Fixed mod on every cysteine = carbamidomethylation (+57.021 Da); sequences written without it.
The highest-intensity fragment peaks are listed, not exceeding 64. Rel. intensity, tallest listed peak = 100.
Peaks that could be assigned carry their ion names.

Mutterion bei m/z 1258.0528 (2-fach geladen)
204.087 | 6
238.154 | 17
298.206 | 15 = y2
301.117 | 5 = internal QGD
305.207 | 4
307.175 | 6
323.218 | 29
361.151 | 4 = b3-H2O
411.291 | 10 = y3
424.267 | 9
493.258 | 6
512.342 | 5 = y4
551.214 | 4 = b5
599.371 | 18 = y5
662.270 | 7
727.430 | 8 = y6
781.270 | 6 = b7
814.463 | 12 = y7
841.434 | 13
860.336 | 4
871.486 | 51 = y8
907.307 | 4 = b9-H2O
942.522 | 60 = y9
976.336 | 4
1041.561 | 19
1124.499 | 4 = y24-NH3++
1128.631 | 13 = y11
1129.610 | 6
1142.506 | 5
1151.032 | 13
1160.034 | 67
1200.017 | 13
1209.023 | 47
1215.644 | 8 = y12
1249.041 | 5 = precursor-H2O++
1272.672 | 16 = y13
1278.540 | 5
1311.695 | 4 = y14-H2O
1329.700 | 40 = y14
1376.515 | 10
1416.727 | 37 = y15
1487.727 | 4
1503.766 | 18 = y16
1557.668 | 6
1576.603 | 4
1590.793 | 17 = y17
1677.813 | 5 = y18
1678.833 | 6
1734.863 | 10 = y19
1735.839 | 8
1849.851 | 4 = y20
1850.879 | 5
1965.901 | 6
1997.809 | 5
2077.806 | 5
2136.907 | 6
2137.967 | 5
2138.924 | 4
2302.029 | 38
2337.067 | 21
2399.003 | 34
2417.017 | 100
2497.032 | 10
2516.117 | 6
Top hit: YSQGDDDGSSSSGGSSVAGSQSTLFK[Label:2H(4)]
Conf.: 99%
Modifications: a SILAC label on K26; Elemental formula: C101H151[2H]4N29O46; Monoisotopic mass: 2514.0932 Da; Precursor error: -0.9 ppm; Intensity explained: 40%; Measured neutral mass: 2514.091 Da; Stretches of unproven order: Y1-D5, S16-V17, F25-K26

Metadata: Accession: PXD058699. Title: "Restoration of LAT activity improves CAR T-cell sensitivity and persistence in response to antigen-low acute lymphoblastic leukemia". The sample analysed here came from Homo sapiens. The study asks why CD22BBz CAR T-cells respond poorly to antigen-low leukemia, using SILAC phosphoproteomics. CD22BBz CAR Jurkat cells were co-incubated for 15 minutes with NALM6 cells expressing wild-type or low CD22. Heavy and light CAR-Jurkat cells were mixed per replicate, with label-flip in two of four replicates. Digestion of the proteins employed trypsin. The instrument used was Q Exactive HF-X. Multiply charged fragments may be listed at their singly charged m/z, since the data were charge-deconvoluted.